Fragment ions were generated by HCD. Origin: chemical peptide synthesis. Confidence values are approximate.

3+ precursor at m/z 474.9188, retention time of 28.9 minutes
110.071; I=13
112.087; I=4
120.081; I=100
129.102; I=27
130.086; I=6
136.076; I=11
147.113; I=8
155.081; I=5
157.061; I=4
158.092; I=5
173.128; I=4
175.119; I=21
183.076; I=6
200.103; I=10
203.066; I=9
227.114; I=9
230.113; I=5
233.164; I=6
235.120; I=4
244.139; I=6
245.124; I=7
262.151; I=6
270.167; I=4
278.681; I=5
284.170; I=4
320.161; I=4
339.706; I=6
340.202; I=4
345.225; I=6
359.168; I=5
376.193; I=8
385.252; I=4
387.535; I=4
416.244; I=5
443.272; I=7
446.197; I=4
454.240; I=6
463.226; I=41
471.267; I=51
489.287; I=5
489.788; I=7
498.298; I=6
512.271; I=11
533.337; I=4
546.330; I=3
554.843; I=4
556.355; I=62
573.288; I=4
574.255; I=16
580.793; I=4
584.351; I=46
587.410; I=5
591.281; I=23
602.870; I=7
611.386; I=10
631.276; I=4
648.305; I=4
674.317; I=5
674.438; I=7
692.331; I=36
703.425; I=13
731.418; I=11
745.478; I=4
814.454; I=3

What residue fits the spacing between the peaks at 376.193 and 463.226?
Here the gap is 87.033, a match for serine (S) with its residue mass of 87.032.

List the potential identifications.
SRLNLFTQSNSR, probability 99%

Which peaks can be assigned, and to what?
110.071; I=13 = ?
112.087; I=4 = imm R-NH3
120.081; I=100 = imm F
129.102; I=27 = ?
130.086; I=6 = ?
136.076; I=11 = ?
147.113; I=8 = ?
155.081; I=5 = ?
157.061; I=4 = ?
158.092; I=5 = y1-NH3
173.128; I=4 = ?
175.119; I=21 = y1
183.076; I=6 = ?
200.103; I=10 = ?
203.066; I=9 = ?
227.114; I=9 = b2-NH3
230.113; I=5 = TQ internal
233.164; I=6 = ?
235.120; I=4 = ?
244.139; I=6 = b2
245.124; I=7 = y2-NH3
262.151; I=6 = y2
270.167; I=4 = ?
278.681; I=5 = ?
284.170; I=4 = ?
320.161; I=4 = ?
339.706; I=6 = ?
340.202; I=4 = ?
345.225; I=6 = ?
359.168; I=5 = y3-NH3
376.193; I=8 = y3
385.252; I=4 = ?
387.535; I=4 = ?
416.244; I=5 = ?
443.272; I=7 = a4
446.197; I=4 = y4-NH3
454.240; I=6 = b4-NH3
463.226; I=41 = y4
471.267; I=51 = b4
489.287; I=5 = ?
489.788; I=7 = ?
498.298; I=6 = ?
512.271; I=11 = ?
533.337; I=4 = ?
546.330; I=3 = ?
554.843; I=4 = ?
556.355; I=62 = a5
573.288; I=4 = ?
574.255; I=16 = y5-NH3
580.793; I=4 = ?
584.351; I=46 = b5
587.410; I=5 = ?
591.281; I=23 = y5
602.870; I=7 = ?
611.386; I=10 = ?
631.276; I=4 = ?
648.305; I=4 = ?
674.317; I=5 = y6-H2O
674.438; I=7 = ?
692.331; I=36 = y6
703.425; I=13 = a6
731.418; I=11 = b6
745.478; I=4 = ?
814.454; I=3 = b7-H2O

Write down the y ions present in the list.
y1, y2, y3, y4, y5 and y6.

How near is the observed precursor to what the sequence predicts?
The calculated m/z comes out at 474.9198, for an error of -2.1 ppm.

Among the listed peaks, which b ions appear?
b2, b4, b5 and b6.

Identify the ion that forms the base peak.
That's imm F at m/z 120.081, in other words the immonium ion of phenylalanine.